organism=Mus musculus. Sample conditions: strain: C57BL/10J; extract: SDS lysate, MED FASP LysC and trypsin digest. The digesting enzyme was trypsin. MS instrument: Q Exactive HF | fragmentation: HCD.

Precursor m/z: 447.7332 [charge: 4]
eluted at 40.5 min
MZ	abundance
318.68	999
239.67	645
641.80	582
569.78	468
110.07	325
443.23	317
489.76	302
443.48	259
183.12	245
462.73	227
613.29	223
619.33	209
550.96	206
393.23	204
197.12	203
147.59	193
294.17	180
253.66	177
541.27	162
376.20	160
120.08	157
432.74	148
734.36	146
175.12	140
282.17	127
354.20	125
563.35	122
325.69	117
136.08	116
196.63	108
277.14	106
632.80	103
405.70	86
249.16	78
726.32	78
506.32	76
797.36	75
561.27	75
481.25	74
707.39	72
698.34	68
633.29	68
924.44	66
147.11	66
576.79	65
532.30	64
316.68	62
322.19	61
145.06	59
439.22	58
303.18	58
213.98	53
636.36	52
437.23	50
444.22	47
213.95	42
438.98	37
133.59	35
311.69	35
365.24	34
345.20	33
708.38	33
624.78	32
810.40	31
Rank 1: HRVIGSGCNLDSARFR
Reliability: 0.99
Modifications: none; Monoisotopic mass: 1786.9009 Da; Precursor mass error: +1.5 ppm; Explained intensity: 80%; Bonds covered: 13 of 15; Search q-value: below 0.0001; Measured neutral mass: 1786.904 Da; Residues whose order the peaks leave open: S12-R14
Peaks accounted for: y5++ (318.68); y12++ (641.80); y10++ (569.78); imm. H (110.07); parent-H2O++++ (443.23); y8++ (489.76); parent-NH3++++ (443.48); b9++ (462.73); y11++ (613.29); y5-NH3 (619.33); y15+++ (550.96); b3 (393.23); b3++ (197.12); b2++ (147.59); b2 (294.17); b4++ (253.66); y9++ (541.27); y6++ (376.20); imm. F (120.08); y7++ (432.74); y6-NH3 (734.36); y1 (175.12); b5++ (282.17); b7++ (354.20); b5 (563.35); b6++ (325.69); b2-NH3 (277.14); y12-H2O++ (632.80); b8++ (405.70); b4 (506.32); y10-NH3++ (561.27); y8-NH3++ (481.25); b7 (707.39); y13++ (698.34); y12-NH3++ (633.29); b9 (924.44); b11++ (576.79); y4-NH3 (532.30); b6-H2O++ (316.68); y2 (322.19); internal GS (145.06); y5 (636.36); a3 (365.24); b7-H2O++ (345.20); b8 (810.40)